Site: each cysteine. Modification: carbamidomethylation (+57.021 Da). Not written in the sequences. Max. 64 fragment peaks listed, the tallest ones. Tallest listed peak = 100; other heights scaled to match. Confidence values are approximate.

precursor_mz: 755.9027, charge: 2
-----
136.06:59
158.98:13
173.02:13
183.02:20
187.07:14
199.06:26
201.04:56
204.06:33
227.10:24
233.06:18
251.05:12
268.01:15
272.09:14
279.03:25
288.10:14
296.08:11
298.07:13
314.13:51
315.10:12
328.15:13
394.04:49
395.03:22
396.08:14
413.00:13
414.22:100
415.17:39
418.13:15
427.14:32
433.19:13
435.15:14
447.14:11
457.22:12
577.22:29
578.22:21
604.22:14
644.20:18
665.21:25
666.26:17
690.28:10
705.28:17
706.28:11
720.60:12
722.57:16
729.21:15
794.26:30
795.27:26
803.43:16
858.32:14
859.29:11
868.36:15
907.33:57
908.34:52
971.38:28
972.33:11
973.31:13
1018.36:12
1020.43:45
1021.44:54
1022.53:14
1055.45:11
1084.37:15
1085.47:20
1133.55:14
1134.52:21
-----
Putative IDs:
1) EALIILEFM[+15.9949]PYR	high
Calculated monoisotopic mass: 1509.7901 Da | Mass error: +0.5 ppm | Intensity explained: 24% | Backbone bonds with an ion: 7 of 11 | Source protein: Large ribosomal subunit protein uL22 (rplV, Q110B2) | Protein positions: 37-48 | Species: Trichodesmium erythraeum | Order not fixed by the main ion series: E1-A2, F8-M9, P10-R12
Matched peaks:
mz,ion
136.06,imm(Y)
173.02,a2
183.02,b2-H2O
201.04,b2
296.08,b3-H2O
314.13,b3
418.13,y3-NH3
427.14,b4
435.15,y3
729.21,y5
858.32,y6
971.38,y7
972.33,y7 M+1
1084.37,y8

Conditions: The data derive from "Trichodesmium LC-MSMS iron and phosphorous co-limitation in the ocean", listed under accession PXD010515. The biological material was derived from Trichodesmium erythraeum IMS101. Sample details: strain: IMS101. The proteins were cleaved with trypsin. What were the spectra measured on? Orbitrap Fusion. MS2 resolution: low (0.5 m/z tolerance).